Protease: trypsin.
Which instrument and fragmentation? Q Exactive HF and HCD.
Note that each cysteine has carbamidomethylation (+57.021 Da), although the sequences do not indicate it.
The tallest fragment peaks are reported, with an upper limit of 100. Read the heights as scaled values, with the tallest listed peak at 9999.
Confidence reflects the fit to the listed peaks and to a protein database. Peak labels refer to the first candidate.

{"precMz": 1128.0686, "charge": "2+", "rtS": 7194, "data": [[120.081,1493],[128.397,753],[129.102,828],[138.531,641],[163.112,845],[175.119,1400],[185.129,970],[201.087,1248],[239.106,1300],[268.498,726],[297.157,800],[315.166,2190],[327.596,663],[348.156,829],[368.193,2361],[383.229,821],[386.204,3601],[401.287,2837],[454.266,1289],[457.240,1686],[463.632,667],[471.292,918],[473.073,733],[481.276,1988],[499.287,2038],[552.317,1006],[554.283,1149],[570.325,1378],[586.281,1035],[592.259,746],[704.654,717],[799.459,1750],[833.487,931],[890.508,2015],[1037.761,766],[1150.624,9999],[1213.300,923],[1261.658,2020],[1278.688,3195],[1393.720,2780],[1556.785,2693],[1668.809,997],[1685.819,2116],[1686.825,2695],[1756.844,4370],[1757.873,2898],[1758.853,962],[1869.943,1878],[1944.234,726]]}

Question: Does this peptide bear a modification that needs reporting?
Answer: Negative.

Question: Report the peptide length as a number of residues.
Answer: 21 amino acid residues.

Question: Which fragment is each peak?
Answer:
175.119 y1
401.287 y3
833.487 y7
890.508 y8
1150.624 y10
1278.688 y11
1393.720 y12
1556.785 y13
1685.819 y14
1756.844 y15
1869.943 y16
315.166 b4
386.204 b5
499.287 b6
570.325 b7
1261.658 y11-NH3
297.157 b4-H2O
368.193 b5-H2O
481.276 b6-H2O
552.317 b7-H2O
471.292 a6
185.129 int. LA
201.087 int. AE
120.081 immonium F
1686.825 y14 isotope

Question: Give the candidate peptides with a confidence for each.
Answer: SGGLALAEYDQPYGGFLDILR
Probability: 99%

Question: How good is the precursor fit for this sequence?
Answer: The error is -1.9 ppm relative to the theoretical m/z of 1128.0708.